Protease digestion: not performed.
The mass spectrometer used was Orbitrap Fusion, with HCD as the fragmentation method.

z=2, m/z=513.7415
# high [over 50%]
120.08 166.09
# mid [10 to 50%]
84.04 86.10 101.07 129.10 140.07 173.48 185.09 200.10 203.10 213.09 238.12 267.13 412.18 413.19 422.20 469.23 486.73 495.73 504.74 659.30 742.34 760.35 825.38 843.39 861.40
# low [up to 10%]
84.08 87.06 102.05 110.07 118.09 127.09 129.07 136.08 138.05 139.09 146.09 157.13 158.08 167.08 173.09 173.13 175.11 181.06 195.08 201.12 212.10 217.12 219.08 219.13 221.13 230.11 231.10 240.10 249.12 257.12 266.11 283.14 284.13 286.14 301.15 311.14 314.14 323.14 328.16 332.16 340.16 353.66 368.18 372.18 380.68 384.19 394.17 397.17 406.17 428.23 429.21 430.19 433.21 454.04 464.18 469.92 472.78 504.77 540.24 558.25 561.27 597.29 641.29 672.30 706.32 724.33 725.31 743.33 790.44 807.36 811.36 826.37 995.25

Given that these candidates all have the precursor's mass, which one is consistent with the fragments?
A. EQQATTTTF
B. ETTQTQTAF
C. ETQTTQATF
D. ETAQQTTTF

Candidate D. Match counts for b and y ions: 8 for A, 3 for B, 5 for C and 11 for D.

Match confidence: 99%
Fragment matches: E-H2O immonium at 84.04; Q immonium at 101.07; a1 at 102.05; F immonium at 120.08; y1 at 166.09; int(TA) at 173.09; int(AQ) at 200.10; a2 at 203.10; int(QT-H2O) at 212.10; b2-H2O at 213.09; int(QT) at 230.11; b2 at 231.10; y2-H2O at 249.12; int(QQ) at 257.12; y2 at 267.13; int(TAQ-H2O) at 283.14; b3-H2O at 284.13; int(TAQ) at 301.15; int(AQQ) at 328.16; y3 at 368.18; b4-H2O at 412.18; int(TAQQ) at 429.21; b4 at 430.19; y4 at 469.23; prec-H2O++ at 504.74; b5-H2O at 540.24; b5 at 558.25; y5 at 597.29; b6-H2O at 641.29; b6 at 659.30; b7-H2O at 742.34; b7 at 760.35; b8-H2O at 843.39; b8 at 861.40